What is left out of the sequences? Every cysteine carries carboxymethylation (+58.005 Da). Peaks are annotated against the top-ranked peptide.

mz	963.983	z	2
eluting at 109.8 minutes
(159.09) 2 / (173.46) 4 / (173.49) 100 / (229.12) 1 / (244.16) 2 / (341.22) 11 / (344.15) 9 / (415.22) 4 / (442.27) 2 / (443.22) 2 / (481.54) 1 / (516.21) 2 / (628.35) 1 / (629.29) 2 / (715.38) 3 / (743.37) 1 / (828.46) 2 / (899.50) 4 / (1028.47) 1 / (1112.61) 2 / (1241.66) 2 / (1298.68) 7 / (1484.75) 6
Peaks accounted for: y2 +PK at 244.16, y3 +P at 341.22, y4 +T at 442.27, y5 +W at 628.35, y6 +S at 715.38, y7 +L at 828.46, y8 +A at 899.50, y10 +NV at 1112.61, y11 +E at 1241.66, y12 +G at 1298.68, y13 +W at 1484.75, b2 +ID at 229.12, b3 +D at 344.15, b4 +V at 443.22, b5 +W at 629.29, b9 at 1028.47, a4 at 415.22, internal DDVW at 516.21, imm(W) at 159.09
Suggested sequence: IDDVWGENVALSWTPPK - 99%
Formula: C89H131N21O27 | Matched intensity: 38% | Bond coverage: 13 of 16 | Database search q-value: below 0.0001

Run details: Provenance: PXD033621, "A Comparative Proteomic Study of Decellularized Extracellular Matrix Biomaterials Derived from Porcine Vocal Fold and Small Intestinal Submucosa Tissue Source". Organism of origin: Sus scrofa. Experimental condition: material: vocal fold; treatment: decellularized. Protease: trypsin. The peptides were measured on Orbitrap Fusion.